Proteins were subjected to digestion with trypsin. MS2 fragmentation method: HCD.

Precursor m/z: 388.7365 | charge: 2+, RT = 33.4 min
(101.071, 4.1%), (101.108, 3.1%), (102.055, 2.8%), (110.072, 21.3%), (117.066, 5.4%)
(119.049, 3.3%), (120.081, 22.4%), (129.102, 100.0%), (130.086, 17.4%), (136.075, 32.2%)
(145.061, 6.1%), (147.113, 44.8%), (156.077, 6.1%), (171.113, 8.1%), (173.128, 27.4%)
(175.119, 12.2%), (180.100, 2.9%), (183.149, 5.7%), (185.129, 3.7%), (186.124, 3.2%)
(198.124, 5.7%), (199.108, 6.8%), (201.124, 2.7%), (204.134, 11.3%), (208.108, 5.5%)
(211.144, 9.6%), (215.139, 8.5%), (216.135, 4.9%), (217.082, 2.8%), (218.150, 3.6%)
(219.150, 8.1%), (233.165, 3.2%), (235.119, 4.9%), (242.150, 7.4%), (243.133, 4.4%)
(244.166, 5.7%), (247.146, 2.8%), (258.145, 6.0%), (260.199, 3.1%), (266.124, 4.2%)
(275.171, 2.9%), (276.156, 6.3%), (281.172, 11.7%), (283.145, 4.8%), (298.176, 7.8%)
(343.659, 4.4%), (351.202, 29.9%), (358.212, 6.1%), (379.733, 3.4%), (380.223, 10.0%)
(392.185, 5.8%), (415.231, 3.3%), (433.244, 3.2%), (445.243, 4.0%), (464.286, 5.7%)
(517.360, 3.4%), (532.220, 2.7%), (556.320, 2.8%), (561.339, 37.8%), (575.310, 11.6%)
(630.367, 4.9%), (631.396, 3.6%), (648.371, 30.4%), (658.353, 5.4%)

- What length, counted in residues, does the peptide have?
  A total of 7 residues.

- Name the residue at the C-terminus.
  The residue is lysine (K).

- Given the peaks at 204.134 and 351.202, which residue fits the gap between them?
  The spacing comes out at 147.068. That corresponds to phenylalanine (F), residue mass 147.068.

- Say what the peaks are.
  147.113 y1 +K | 204.134 y2 +G | 351.202 y3 +F | 464.286 y4 +L | 561.339 y5 +P | 281.172 y5++ | 648.371 y6 +S | 216.135 b2 +KS | 630.367 b6 | 129.102 y1-H2O | 130.086 y1-NH3 | 186.124 y2-H2O | 198.124 b2-H2O | 199.108 b2-NH3 | 101.108 a1 | 379.733 p-H2O++ | 380.223 p-NH3++ | 298.176 int SPL | 358.212 int PLF | 415.231 int PLFG | 445.243 int SPLF | 120.081 imm(F)

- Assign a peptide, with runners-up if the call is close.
  KSPLFGK
Assignment confidence: near certain, 99%
Not ruled out: none in contention

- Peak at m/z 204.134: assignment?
  Identity of m/z 204.134: y2 - the last 2 residues (GK), charge 1+.

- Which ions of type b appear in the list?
  b2 and b6.

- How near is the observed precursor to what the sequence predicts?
  m/z calculated: 388.7369. Resulting error: -1.0 ppm.

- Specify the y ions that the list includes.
  y1, y2, y3, y4, y5 and y6.